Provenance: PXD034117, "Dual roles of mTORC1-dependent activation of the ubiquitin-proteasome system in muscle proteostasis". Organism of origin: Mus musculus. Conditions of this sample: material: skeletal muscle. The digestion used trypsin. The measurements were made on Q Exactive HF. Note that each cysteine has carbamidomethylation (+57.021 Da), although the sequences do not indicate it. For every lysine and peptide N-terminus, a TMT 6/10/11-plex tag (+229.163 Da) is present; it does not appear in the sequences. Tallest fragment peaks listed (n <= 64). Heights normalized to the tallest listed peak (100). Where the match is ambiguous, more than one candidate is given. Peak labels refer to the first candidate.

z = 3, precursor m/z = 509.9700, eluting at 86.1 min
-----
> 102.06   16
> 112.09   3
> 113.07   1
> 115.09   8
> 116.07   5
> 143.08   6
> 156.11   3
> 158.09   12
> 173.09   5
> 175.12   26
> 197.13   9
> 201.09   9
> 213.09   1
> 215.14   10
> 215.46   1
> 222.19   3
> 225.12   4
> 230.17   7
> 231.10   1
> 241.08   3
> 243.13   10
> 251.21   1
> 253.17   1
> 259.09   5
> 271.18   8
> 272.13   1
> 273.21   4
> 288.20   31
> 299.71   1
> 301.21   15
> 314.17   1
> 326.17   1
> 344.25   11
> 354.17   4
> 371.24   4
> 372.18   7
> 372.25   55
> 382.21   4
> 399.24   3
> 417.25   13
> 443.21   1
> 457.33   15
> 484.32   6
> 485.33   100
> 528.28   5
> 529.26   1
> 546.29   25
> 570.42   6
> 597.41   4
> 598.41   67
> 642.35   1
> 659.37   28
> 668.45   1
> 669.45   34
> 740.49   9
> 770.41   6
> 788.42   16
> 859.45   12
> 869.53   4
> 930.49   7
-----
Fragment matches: 175.12 y1, 288.20 y2, 417.25 y3, 546.29 y4, 659.37 y5, 788.42 y6, 859.45 y7, 930.49 y8, 301.21 b1, 372.25 b2, 485.33 b3, 598.41 b4, 669.45 b5, 740.49 b6, 869.53 b7, 158.09 y1-NH3, 271.18 y2-NH3, 399.24 y3-H2O, 528.28 y4-H2O, 529.26 y4-NH3, 642.35 y5-NH3, 770.41 y6-H2O, 273.21 a1, 344.25 a2, 457.33 a3, 570.42 a4, 115.09 internal AA-CO, 143.08 internal AA, 173.09 internal AE-CO, 201.09 internal AE, 215.14 internal EL-CO, 225.12 internal EL-H2O, 231.10 internal EE-CO, 241.08 internal EE-H2O, 243.13 internal EL, 259.09 internal EE, 272.13 internal AAE, 314.17 internal AEL, 354.17 internal ELE-H2O, 372.18 internal ELE, 443.21 internal AELE, 102.06 imm. E, 112.09 imm. R-NH3, 230.17 cleaved tag
Ranked matches:
1. AALLAAELEELR, very strong
Modifications: only the fixed ones
Formula: C65[13C]4H119N16[15N]O21
Explained intensity: 93%
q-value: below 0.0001
Source protein: Myosin-7B (Myh7b, A2AQP0)
Residues: 1685-1696
Observed mass: 1526.888 Da
Order taken from the database: none